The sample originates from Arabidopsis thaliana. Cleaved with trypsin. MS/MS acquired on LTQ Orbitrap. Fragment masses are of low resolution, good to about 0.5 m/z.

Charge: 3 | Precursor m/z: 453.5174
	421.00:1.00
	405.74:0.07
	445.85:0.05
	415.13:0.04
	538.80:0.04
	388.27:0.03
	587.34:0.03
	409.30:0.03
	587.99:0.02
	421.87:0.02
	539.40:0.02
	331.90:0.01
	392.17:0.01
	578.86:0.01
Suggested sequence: DS[Phospho]WDLSDRER
Estimated probability: 0.90
PTMs: phosphorylation on S2; Molecular formula: C52H80N17O24P; Intensity explained: 81%; Bonds covered: 3 of 9; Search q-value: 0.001; Neutral mass: 1357.530 Da; Order taken from the database: D1-S2, L5-R10
Peak labels: 388.27 y6(2+), 421.00 precursor-H3PO4(3+), 445.85 y7(2+), 538.80 y8(2+)